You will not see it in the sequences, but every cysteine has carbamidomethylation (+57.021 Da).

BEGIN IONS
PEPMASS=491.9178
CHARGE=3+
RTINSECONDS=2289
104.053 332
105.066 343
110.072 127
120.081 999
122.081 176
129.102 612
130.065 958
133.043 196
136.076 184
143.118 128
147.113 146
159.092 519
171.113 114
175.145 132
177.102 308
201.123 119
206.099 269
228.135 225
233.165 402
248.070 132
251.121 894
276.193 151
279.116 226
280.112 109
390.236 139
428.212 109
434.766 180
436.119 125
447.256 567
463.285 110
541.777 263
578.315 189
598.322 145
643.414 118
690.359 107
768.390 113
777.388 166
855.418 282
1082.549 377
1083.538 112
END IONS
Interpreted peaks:
* 104.05 = imm. M
* 120.08 = imm. F
* 129.10 = y1-H2O
* 143.12 = int(IG-CO)
* 147.11 = y1
* 159.09 = imm. W
* 171.11 = int(IG)
* 201.12 = int(LS)
* 228.14 = int(IGG)
* 251.12 = a2
* 279.12 = b2
* 428.21 = y7++
* 463.29 = y4
* 541.78 = y10++
* 578.32 = y5
* 598.32 = y11++
* 768.39 = y6
* 855.42 = y7
* 1082.55 = y10
Top hit: MFIGGLSW[Trp->Kynurenin]DTSKK - very likely
PTMs: oxidation to kynurenine on W8 | Error: -1.2 ppm | Share of listed intensity explained: 54% | Bond coverage: 7 of 12 | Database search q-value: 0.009 | From protein: Heterogeneous nuclear ribonucleoprotein D-like (HNRNPDL, O14979) | Neutral mass: 1472.732 Da | Order taken from the database: M1-F2, G4-L6, T10-K12

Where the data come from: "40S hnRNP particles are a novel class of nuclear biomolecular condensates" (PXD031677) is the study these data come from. The specimen is from Homo sapiens. Proteins were subjected to digestion with trypsin.